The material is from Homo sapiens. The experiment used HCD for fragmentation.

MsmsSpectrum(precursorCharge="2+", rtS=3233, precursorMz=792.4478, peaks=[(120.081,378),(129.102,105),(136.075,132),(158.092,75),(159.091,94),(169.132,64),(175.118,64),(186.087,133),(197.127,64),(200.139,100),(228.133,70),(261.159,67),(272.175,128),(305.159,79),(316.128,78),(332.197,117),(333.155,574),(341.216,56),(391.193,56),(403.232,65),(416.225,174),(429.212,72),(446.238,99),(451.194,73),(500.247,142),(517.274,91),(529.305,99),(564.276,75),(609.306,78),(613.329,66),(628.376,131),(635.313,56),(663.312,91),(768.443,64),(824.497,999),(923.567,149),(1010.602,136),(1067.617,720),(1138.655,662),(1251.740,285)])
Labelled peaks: immonium F at 120.081, a2 at 158.092, int. VP-CO at 169.132, y1 at 175.118, b2 at 186.087, int. VP at 197.127, int. FL at 261.159, a3 at 305.159, b3-NH3 at 316.128, int. AFL at 332.197, b3 at 333.155, int. AFLA at 403.232, y4 at 416.225, b4-NH3 at 429.212, b4 at 446.238, b5-NH3 at 500.247, b5 at 517.274, y5 at 529.305, y6 at 628.376, y8 at 824.497, y9 at 923.567, y10 at 1010.602, y11 at 1067.617, y12 at 1138.655, y13 at 1251.740
Proposed peptide: NAFLAGSVPVVLGPSR [firm]
PTMs: none
Elemental formula: C72H118N20O20
Cleavages seen: 11 of 15
Protein's organism: Homo sapiens
Residues whose order the peaks leave open: N1-A2, P9-V10, G13-S15